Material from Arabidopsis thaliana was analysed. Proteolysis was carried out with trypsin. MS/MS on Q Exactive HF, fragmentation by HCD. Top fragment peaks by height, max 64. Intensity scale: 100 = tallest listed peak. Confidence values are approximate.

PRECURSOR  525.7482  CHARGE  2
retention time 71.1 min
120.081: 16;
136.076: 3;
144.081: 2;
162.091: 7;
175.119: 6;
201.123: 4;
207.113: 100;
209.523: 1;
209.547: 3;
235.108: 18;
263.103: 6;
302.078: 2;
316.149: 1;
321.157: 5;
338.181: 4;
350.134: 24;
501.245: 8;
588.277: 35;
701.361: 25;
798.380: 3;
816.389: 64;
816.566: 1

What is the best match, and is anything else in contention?
SFDLSYYR
Chance of being right: 0.99
Other candidates: none

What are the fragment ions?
{"a2+": 207.11, "y6+": 816.39, "y4+": 588.28, "y5+": 701.36, "b3+": 350.13, "b2+": 235.11, "F immonium": 120.08, "y3+": 501.25, "y1+": 175.12, "int FD": 263.10, "y2-NH3+": 321.16, "int LS": 201.12, "y2+": 338.18, "y6-H2O+": 798.38, "Y immonium": 136.08, "int DLS": 316.15}

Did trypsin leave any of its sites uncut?
No.

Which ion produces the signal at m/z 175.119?
The ion y1+ accounts for m/z 175.119: the last residue (R), charge 1+.